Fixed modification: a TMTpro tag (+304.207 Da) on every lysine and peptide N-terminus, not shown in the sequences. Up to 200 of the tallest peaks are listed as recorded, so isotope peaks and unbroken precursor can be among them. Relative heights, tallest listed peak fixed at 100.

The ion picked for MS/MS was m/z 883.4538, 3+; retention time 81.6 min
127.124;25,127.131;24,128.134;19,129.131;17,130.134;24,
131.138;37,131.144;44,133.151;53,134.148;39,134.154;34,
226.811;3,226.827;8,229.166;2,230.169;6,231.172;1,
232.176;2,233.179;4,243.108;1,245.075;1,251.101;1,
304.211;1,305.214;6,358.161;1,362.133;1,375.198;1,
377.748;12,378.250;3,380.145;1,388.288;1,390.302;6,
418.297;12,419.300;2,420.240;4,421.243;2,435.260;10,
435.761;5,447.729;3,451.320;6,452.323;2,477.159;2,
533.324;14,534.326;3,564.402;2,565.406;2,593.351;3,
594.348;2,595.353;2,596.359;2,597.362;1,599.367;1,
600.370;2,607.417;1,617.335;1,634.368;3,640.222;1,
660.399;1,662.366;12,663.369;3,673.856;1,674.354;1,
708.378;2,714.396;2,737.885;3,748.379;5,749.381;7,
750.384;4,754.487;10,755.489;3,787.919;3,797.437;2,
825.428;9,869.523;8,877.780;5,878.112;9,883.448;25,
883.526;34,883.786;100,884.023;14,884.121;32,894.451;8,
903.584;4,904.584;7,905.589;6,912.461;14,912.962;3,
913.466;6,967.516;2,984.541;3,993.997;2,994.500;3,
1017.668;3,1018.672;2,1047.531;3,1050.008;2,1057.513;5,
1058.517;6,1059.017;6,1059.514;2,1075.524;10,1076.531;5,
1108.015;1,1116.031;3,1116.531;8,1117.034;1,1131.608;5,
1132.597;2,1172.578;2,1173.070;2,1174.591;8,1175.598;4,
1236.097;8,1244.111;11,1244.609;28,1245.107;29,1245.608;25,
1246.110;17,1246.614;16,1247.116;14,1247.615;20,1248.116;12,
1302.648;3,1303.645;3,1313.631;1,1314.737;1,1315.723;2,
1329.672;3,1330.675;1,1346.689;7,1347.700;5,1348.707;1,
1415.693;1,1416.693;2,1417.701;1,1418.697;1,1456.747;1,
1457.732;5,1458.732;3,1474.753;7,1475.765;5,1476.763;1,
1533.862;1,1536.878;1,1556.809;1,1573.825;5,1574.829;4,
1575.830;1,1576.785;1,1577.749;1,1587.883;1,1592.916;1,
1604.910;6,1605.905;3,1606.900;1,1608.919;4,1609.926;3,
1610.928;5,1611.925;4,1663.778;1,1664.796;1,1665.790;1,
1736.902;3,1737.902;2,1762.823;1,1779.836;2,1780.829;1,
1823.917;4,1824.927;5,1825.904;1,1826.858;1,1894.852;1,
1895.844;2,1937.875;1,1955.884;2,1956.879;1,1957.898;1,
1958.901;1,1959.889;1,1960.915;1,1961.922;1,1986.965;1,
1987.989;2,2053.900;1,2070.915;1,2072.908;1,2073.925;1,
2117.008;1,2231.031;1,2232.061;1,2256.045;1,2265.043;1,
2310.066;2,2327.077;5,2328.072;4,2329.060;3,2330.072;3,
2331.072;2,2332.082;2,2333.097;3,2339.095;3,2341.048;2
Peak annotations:
127.124 tag reporter
127.131 tag reporter
128.134 tag reporter
129.131 tag reporter
130.134 tag reporter
131.138 tag reporter
131.144 tag reporter
133.151 tag reporter
134.148 tag reporter
134.154 tag reporter
243.108 int QN
245.075 int DE
251.101 int YS
304.211 y2++
305.214 intact tag
362.133 int EYS-H2O
377.748 y3++
378.250 y3++ isotope
380.145 int EYS
390.302 a1
418.297 b1
419.300 b1 isotope
435.260 y4++
435.761 y4++ isotope
533.324 b2
534.326 b2 isotope
607.417 y2
634.368 a3
662.366 b3
663.369 b3 isotope
673.856 y8++
674.354 y8++ isotope
737.885 y9++
754.487 y3
755.489 y3 isotope
797.437 a4
825.428 b4
877.780 prec-NH3+++
878.112 prec-NH3+++ isotope
883.448 prec+++
894.451 b5-H2O
912.461 b5
913.466 b5 isotope
967.516 y5-NH3
984.541 y5
993.997 y13++
994.500 y13++ isotope
1047.531 a6
1050.008 y14-NH3++
1057.513 b6-H2O
1058.517 y14++
1059.017 y14++ isotope
1059.514 y14++ 2nd isotope
1075.524 b6
1076.531 b6 isotope
1116.031 y15++
1131.608 y6
1174.591 b7
1175.598 b7 isotope
1302.648 b8
1303.645 b8 isotope
1329.672 y8-NH3
1330.675 y8-NH3 isotope
1346.689 y8
1347.700 y8 isotope
1348.707 y8 2nd isotope
1416.693 b9
1417.701 b9 isotope
1418.697 b9 2nd isotope
1456.747 y9-H2O
1457.732 y9-NH3
1458.732 y9-NH3 isotope
1474.753 y9
1475.765 y9 isotope
1476.763 y9 2nd isotope
1556.809 y10-NH3
1573.825 y10
1574.829 y10 isotope
1575.830 y10 2nd isotope
1664.796 b11
1665.790 b11 isotope
1736.902 y11
1737.902 y11 isotope
1762.823 b12-NH3
1779.836 b12
1780.829 b12 isotope
1823.917 y12
1824.927 y12 isotope
1894.852 b13
1895.844 b13 isotope
1986.965 y13
Interpretation: IDEYSYVQNTFDDFKR (very high)
Modified residues: only the fixed ones
Chemical formula: C108[13C]14H180N24[15N]4O37
Monoisotopic mass: 2647.3415 Da
Matched intensity: 53%
Backbone bonds with an ion: 14 of 15
From protein: diguanylate cyclase (Bd1434, Q6MN29)
Organism: Bdellovibrio bacteriovorus
Observed mass: 2647.340 Da
Residues whose order the peaks leave open: K15-R16

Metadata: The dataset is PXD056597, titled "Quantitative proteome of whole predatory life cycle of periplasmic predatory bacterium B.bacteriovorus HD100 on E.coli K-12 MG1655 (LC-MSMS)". The material is from Bdellovibrio bacteriovorus HD100. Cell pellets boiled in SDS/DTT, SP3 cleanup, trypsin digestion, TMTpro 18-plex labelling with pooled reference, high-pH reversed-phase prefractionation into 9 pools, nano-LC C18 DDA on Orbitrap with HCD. Sample conditions: strain: HD100 and K-12 MG1655; material: cell pellet; genotype: wild type; medium: Ca/HEPES buffer. Proteolysis was carried out with trypsin. Spectra were acquired on Orbitrap Fusion Lumos.